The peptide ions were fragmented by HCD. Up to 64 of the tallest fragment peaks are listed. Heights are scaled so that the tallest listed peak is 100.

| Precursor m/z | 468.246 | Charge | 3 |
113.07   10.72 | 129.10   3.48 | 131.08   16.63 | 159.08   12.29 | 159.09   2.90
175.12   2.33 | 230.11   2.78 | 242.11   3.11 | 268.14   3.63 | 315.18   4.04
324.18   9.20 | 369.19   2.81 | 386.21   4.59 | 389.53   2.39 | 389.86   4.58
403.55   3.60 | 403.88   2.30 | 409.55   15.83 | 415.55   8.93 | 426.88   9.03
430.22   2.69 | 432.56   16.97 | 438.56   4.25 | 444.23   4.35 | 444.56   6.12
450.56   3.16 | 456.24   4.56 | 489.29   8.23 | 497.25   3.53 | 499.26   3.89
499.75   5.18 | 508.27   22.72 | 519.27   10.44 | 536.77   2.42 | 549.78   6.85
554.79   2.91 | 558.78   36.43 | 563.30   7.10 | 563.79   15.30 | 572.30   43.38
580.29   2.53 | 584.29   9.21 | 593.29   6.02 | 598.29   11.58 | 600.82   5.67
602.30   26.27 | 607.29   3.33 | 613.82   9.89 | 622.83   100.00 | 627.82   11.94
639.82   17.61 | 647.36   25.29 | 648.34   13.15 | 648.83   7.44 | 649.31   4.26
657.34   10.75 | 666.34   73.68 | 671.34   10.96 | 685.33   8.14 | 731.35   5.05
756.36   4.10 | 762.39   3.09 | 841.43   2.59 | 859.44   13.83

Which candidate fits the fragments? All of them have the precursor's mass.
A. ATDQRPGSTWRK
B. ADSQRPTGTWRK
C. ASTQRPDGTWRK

C. The number of matched b and y ions is 2 for A, 5 for B and 11 for C.

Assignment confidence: 99%
Fragment matches: y_3 at 489.29 | y_5 at 647.36 | y_5(2+) at 324.18 | y_6 at 762.39 | y_7 at 859.44 | y_7(2+) at 430.22 | y_9(2+) at 572.30 | y_10(2+) at 622.83 | y_10(3+) at 415.55 | y_11(2+) at 666.34 | y_11(3+) at 444.56 | b_2 at 159.08 | b_7 at 756.36 | y_1-H2O at 129.10 | y_5-H2O(2+) at 315.18 | y_7-H2O at 841.43 | y_9-H2O(2+) at 563.30 | y_9-NH3(2+) at 563.79 | y_10-H2O(2+) at 613.82 | y_11-H2O(2+) at 657.34 | b_3-H2O at 242.11 | a_2 at 131.08 | int TQ at 230.11 | int RPD at 369.19 | int TQR at 386.21 | int QRPD at 497.25 | imm. W at 159.09